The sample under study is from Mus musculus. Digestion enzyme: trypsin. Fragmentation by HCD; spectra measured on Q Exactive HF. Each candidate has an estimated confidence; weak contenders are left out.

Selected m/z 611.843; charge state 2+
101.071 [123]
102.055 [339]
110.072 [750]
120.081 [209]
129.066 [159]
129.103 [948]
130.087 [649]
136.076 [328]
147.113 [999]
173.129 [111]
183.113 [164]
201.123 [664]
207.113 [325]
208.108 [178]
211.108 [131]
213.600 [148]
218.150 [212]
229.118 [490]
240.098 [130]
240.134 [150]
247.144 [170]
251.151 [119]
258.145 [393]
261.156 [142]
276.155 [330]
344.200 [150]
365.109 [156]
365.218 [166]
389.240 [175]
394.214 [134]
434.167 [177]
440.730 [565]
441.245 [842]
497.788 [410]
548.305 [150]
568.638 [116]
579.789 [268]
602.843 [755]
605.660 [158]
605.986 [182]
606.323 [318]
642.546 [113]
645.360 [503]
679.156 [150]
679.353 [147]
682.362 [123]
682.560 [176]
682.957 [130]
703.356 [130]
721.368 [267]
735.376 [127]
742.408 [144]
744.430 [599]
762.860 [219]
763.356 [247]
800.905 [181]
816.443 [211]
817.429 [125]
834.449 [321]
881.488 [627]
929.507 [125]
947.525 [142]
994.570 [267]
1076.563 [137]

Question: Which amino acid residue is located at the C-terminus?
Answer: The residue is lysine (K).

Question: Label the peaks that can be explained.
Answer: 147.113: y1, 129.103: y1-H2O, 441.245: y7 2+, 602.843: prec-H2O 2+, 110.072: Imm-H, 201.123: a2, 130.087: y1-NH3, 881.488: y7, 744.430: y6, 229.118: b2, 497.788: y8 2+, 258.145: y2-H2O, 102.055: a1, 276.155: y2, 834.449: b7, 721.368: b6, 994.570: y8, 816.443: b7-H2O, 389.240: y3, 947.525: b8, 1076.563: b9, 211.108: b2-H2O, 703.356: b6-H2O, 817.429: b7-NH3, 101.071: Imm-Q, 251.151: internal IH

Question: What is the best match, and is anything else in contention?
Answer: EVIHNQLLEK (0.99)

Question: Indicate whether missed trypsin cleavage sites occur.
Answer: None.